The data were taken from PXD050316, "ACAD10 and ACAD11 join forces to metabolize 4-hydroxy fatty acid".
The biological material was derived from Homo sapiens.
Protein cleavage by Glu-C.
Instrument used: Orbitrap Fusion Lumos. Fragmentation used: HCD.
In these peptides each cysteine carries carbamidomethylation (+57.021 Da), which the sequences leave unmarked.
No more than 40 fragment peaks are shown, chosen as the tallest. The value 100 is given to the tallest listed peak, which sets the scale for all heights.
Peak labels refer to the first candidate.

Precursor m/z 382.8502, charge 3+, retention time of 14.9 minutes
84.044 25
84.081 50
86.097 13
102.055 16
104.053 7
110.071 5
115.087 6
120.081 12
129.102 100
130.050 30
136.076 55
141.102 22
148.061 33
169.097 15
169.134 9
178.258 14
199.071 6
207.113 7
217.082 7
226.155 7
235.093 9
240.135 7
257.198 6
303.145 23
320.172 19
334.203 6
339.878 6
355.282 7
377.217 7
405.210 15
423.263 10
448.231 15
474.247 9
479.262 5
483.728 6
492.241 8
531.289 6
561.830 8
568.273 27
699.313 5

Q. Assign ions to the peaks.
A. [(148.061, "y1"), (405.210, "y3"), (568.273, "y4"), (699.313, "y5"), (492.241, "y7++"), (320.172, "b2"), (448.231, "b3"), (130.050, "y1-H2O"), (483.728, "y7-NH3++"), (303.145, "b2-NH3"), (84.044, "immonium E-H2O"), (102.055, "immonium E"), (104.053, "immonium M"), (136.076, "immonium Y")]

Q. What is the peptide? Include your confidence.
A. YRQMYRTE [0.99]

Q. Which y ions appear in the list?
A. y1, y3, y4, y5 and y7.

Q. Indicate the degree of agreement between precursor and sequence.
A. The mass error is 0.0 ppm, as the calculated m/z is 382.8502.

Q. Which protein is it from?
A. Large ribosomal subunit protein uL30 (RPL7, P18124), residues 61 to 68.